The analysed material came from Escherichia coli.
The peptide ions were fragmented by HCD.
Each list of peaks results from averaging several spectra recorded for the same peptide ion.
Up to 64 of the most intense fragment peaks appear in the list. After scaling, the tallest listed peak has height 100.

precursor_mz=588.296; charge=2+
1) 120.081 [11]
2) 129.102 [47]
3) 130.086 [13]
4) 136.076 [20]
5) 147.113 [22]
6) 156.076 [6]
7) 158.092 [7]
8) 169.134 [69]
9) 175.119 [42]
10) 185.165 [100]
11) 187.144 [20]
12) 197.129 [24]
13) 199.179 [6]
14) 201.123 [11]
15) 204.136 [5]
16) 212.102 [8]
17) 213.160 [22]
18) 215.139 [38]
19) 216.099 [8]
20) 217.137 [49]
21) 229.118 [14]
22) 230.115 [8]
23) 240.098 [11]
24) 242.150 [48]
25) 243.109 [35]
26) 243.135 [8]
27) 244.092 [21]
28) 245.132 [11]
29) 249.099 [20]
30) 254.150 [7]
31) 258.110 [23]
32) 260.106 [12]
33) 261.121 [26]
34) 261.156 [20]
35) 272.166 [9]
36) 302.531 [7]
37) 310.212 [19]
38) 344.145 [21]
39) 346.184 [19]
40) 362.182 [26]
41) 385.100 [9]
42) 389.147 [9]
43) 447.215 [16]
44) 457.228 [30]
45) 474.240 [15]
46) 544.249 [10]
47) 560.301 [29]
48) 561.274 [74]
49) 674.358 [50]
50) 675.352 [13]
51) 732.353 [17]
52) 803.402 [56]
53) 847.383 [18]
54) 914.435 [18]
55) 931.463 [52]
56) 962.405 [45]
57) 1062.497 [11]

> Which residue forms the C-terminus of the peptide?
The residue is arginine (R).

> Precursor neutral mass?
Using (m/z − 1.00728) × 2, the mass is 1174.577 Da.

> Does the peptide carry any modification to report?
No, none to report.

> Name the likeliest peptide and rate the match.
- LMQEISQGNR, 99%

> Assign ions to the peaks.
561.27: y5
803.40: y7
931.46: y8
674.36: y6
217.14: a2
175.12: y1
346.18: y3
914.44: y8-NH3
474.24: y4
675.35: y6+i
245.13: b2
1062.50: y9
544.25: y5-NH3
389.15: MQE internal
158.09: y1-NH3